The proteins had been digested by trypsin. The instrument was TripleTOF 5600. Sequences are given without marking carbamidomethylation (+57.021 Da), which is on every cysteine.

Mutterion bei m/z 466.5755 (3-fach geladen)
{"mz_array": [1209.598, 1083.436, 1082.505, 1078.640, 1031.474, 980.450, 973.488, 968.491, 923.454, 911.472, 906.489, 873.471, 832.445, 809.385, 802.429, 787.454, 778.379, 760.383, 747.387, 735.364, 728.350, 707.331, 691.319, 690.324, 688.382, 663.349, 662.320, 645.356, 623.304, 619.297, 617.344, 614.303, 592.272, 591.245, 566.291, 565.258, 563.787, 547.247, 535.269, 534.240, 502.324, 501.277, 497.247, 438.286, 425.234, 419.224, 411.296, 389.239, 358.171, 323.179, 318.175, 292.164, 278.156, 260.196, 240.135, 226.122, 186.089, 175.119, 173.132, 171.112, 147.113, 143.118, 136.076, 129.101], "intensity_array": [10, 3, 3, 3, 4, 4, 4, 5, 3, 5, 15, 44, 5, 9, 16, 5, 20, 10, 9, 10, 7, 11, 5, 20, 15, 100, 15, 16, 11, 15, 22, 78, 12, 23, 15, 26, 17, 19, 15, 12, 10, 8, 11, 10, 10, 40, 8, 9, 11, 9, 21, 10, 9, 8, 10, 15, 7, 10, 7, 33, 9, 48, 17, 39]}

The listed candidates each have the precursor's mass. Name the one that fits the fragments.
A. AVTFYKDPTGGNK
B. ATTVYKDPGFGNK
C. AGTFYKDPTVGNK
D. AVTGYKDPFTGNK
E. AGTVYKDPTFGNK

Chosen: D (AVTGYKDPFTGNK). Ion types: b and y; matched: 6 for A, 2 for B, 2 for C, 11 for D and 7 for E.

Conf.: 99%
Assigned peaks: {"663.349": "y6", "614.303": "y11++", "143.118": "a2", "419.224": "y4", "129.101": "y1-H2O", "171.112": "b2", "318.175": "y3", "778.379": "y7", "136.076": "Y immonium", "563.787": "y10++", "566.291": "y5", "535.269": "y9++", "292.164": "int. YK", "735.364": "b7", "1209.598": "y11-H2O", "147.113": "y1"}